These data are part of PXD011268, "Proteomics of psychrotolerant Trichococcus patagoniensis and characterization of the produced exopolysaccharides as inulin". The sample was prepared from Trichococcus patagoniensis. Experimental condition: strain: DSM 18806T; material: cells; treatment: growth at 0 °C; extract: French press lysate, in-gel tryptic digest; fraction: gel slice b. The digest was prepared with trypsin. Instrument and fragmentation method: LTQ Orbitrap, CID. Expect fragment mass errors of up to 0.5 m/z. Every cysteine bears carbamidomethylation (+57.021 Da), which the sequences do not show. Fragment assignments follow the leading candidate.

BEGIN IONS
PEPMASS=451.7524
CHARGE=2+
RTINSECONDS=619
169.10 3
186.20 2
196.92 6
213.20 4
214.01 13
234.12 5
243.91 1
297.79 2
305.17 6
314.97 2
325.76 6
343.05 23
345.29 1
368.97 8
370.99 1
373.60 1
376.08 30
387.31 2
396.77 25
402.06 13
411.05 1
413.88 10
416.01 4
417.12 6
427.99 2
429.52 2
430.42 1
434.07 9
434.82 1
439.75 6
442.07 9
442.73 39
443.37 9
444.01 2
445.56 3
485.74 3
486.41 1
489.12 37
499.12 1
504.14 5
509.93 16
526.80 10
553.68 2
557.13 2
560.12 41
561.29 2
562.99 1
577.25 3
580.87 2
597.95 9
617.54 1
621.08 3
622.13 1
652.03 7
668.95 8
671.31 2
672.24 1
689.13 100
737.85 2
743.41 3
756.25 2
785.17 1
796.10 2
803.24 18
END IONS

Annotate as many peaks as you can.
196.92 [b2-17] | 214.01 [b2] | 234.12 [y2] | 305.17 [y3] | 314.97 [a3] | 343.05 [b3] | 376.08 [y4] | 402.06 [y8^2+] | 413.88 [b4] | 442.73 [precursor-18^2+] | 443.37 [precursor-17^2+] | 489.12 [y5] | 509.93 [b5-17] | 560.12 [y6] | 561.29 [y6 isotope] | 597.95 [b6] | 652.03 [b7-17] | 668.95 [b7] | 689.13 [y7] | 756.25 [b8] | 803.24 [y8]

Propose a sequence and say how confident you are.
1. VNEAIAASK (firm, 99%)

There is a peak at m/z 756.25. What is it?
For m/z 756.25, the assignment is b8: the first 8 residues (VNEAIAAS), charge 1+.

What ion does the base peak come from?
m/z 689.13 is assigned as y7, that is, the last 7 residues (EAIAASK), charge 1+.

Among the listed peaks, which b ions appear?
b2, b3, b4, b6, b7 and b8.

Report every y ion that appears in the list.
y2, y3, y4, y5, y6, y7 and y8.